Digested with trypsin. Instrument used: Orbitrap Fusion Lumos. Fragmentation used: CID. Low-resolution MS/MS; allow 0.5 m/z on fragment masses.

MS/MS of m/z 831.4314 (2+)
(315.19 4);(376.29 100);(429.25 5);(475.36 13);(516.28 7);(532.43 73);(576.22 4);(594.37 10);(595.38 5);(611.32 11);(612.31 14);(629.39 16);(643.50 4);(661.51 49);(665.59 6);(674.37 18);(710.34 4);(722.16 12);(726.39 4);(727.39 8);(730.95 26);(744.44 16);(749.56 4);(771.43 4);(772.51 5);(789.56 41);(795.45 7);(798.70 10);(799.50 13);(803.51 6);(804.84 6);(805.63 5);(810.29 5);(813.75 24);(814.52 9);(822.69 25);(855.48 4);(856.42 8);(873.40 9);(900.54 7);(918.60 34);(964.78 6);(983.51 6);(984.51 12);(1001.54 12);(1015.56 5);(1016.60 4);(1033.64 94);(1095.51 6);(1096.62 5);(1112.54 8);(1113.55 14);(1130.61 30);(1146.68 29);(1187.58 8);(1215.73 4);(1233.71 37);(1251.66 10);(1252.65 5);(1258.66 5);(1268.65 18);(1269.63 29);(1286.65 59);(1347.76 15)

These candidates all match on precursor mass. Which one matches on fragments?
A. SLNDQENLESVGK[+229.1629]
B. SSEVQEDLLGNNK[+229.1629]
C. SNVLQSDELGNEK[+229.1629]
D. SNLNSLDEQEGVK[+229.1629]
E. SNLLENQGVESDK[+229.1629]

Candidate D.

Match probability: 0.99
Peak annotations:
b3: 315.19
y1: 376.29
b4: 429.25
y2: 475.36
b5: 516.28
y3: 532.43
b6-H2O: 611.32
b6-NH3: 612.31
b6: 629.39
y4-H2O: 643.50
y4: 661.51
y10++: 674.37
y11-H2O++: 722.16
b7-H2O: 726.39
b7-NH3: 727.39
y11++: 730.95
b7: 744.44
y5-H2O: 771.43
y5-NH3: 772.51
y5: 789.56
parent-H2O++: 822.69
b8-H2O: 855.48
b8-NH3: 856.42
b8: 873.40
y6-H2O: 900.54
y6: 918.60
b9-H2O: 983.51
b9-NH3: 984.51
b9: 1001.54
y7-H2O: 1015.56
y7: 1033.64
b10-H2O: 1112.54
b10-NH3: 1113.55
b10: 1130.61
y8: 1146.68
b11: 1187.58
y9-H2O: 1215.73
y9: 1233.71
a12: 1258.66
b12-H2O: 1268.65
b12-NH3: 1269.63
b12: 1286.65
y10: 1347.76